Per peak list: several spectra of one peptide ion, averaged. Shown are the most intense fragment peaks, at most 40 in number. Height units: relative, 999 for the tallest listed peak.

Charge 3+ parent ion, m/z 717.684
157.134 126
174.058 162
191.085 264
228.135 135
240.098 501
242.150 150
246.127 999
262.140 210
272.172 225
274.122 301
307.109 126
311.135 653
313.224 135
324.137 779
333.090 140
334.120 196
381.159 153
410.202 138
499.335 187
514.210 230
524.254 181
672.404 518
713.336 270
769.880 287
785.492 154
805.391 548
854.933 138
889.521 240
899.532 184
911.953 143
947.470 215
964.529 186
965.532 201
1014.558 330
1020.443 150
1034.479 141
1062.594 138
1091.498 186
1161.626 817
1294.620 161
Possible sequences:
  EQANVALMFLTGRDN(deam)EVDK (high, 99%)
Modifications: deamidation on N15 | Elemental formula: C91H147N25O33S | Calculated monoisotopic mass: 2150.0314 Da | Bonds covered: 9 of 18 | Organism: Escherichia coli
Peak labels:
262.14,y2
1034.48,y9
1294.62,y11
713.34,y12^2
769.88,y13^2
805.39,y14^2
854.93,y15^2
911.95,y16^2
947.47,y17^2
240.10,b2-H2O
311.14,b3-H2O
524.25,b5-H2O

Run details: The sample originates from Escherichia coli. The experiment used HCD for fragmentation.